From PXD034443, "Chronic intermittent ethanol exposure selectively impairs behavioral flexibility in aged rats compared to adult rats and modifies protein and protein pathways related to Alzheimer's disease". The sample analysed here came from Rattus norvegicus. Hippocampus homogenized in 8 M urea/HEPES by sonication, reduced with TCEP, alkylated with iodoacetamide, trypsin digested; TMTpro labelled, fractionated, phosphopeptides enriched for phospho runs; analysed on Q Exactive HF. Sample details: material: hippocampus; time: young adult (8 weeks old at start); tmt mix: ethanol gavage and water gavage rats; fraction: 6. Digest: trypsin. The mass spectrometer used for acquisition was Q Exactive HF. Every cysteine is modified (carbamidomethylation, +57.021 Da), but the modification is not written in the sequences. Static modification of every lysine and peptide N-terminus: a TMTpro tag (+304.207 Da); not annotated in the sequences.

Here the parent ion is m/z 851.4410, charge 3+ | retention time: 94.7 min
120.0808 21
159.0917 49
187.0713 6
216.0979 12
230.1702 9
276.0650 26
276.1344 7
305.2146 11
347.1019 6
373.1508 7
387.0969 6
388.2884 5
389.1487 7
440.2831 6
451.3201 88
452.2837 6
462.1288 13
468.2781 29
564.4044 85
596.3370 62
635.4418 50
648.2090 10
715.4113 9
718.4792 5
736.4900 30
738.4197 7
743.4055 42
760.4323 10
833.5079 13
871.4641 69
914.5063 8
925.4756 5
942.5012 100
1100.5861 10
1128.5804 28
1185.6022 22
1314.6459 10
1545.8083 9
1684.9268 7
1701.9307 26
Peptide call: YQFQAWGECDLNTALK
Est. probability: 99%
PTMs: only the fixed ones
Elemental formula: C103[13C]14H176N24[15N]4O33S
Explained intensity: 90%
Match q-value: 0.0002
Source protein: Pleiotrophin (Ptn, P63090)
Residues: 101-116
Species: Rattus norvegicus
Observed mass: 2551.301 Da
Order taken from the database: C9-N12
Matched peaks: 451.3201: y1; 564.4044: y2; 635.4418: y3; 736.4900: y4; 468.2781: b1; 596.3370: b2; 743.4055: b3; 871.4641: b4; 942.5012: b5; 1128.5804: b6; 1185.6022: b7; 1314.6459: b8; 718.4792: y4-H2O; 833.5079: y5-NH3; 925.4756: b5-NH3; 440.2831: a1; 715.4113: a3; 914.5063: a5; 1100.5861: a6; 187.0713: int. GE; 216.0979: int. NT; 276.0650: int. CD; 276.1344: int. QF; 347.1019: int. GEC; 373.1508: int. WGE; 389.1487: int. CDL; 462.1288: int. GECD; 120.0808: Imm-F; 159.0917: Imm-W; 305.2146: cleaved tag